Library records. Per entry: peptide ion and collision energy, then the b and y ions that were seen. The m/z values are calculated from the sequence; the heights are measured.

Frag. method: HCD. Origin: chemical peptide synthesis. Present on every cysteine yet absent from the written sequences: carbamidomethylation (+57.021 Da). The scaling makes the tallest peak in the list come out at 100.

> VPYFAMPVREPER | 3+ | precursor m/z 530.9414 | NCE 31
175.1190 : 9 (y1)
197.1284 : 9 (b2)
360.1918 : 1 (b3)
401.2143 : 5 (y3)
441.7432 : 4 (y7^2)
507.2602 : 8 (b4)
507.2635 : 8 (y8^2)
531.2837 : 26 (b9^2)
542.7820 : 31 (y9^2)
578.2973 : 1 (b5)
616.3162 : 95 (y10^2)
644.3314 : 1 (b11^2)
697.8479 : 100 (y11^2)
746.3743 : 40 (y12^2)
882.4792 : 1 (y7)

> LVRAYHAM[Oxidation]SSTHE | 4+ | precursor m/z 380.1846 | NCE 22
148.0604 : 3 (y1)
185.1341 : 1 (b3^2)
213.1598 : 1 (b2)
247.4783 : 1 (b6^3)
271.1573 : 1 (b7^3)
280.6192 : 1 (y5^2)
285.1194 : 3 (y2)
320.1691 : 3 (b8^3)
349.1798 : 1 (b9^3)
354.1369 : 1 (y6^2)
370.7137 : 4 (b6^2)
386.1670 : 5 (y3)
389.6554 : 2 (y7^2)
406.2323 : 4 (b7^2)
435.8595 : 14 (y11^3)
458.1849 : 1 (y8^2)
468.8824 : 100 (y12^3)
473.1991 : 2 (y4)
479.7500 : 5 (b8^2)
523.2660 : 2 (b9^2)
539.7166 : 1 (y9^2)
560.2311 : 4 (y5)
575.2351 : 1 (y10^2)
603.3613 : 1 (b5)
617.3058 : 1 (b11^2)
707.2665 : 1 (y6)
778.3036 : 1 (y7)
811.4573 : 1 (b7)

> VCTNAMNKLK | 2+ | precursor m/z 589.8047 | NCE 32
147.1128 : 39 (y1)
260.1064 : 46 (b2)
260.1969 : 11 (y2)
361.1540 : 8 (b3)
388.2918 : 5 (y3)
460.2551 : 11 (y8^2)
502.3347 : 9 (y4)
540.2704 : 63 (y9^2)
546.2341 : 4 (b5)
633.3752 : 13 (y5)
704.4124 : 21 (y6)
818.4553 : 32 (y7)
919.5030 : 100 (y8)
1032.4965 : 12 (b9)
1079.5336 : 17 (y9)

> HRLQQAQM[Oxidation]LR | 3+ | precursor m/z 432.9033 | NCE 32
147.5873 : 21 (b2^2)
175.1190 : 74 (y1)
204.1293 : 8 (b3^2)
268.1586 : 66 (b4^2)
288.2030 : 25 (y2)
294.1673 : 43 (b2)
332.1879 : 100 (b5^2)
367.7065 : 44 (b6^2)
407.2514 : 18 (b3)
431.7357 : 26 (b7^2)
435.2384 : 25 (y3)
535.3099 : 73 (b4)
563.2970 : 43 (y4)
580.3218 : 27 (y9^2)
634.3341 : 30 (y5)
663.3685 : 32 (b5)
734.4056 : 19 (b6)
762.3927 : 7 (y6)

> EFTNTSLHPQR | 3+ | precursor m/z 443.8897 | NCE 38
175.1190 : 29 (y1)
200.6188 : 5 (y3^2)
269.1483 : 15 (y4^2)
303.1775 : 7 (y2)
325.6903 : 1 (y5^2)
369.2063 : 4 (y6^2)
400.2303 : 100 (y3)
419.7301 : 5 (y7^2)
476.7516 : 1 (y8^2)
537.2892 : 33 (y4)
650.3733 : 15 (y5)
737.4053 : 17 (y6)
838.4530 : 8 (y7)
952.4959 : 2 (y8)

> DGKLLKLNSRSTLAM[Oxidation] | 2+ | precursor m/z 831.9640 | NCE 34
166.0532 : 52 (y1)
237.0903 : 17 (y2)
301.1506 : 34 (b3)
414.2347 : 100 (b4)
527.3188 : 48 (b5)
625.3503 : 6 (y11^2)
713.9225 : 19 (b13^2)
749.4410 : 14 (b14^2)
774.4505 : 11 (y14^2)
781.3873 : 14 (y7)
895.4302 : 30 (y8)
1008.5143 : 38 (y9)
1136.6093 : 42 (y10)
1249.6932 : 22 (y11)
1362.7773 : 7 (y12)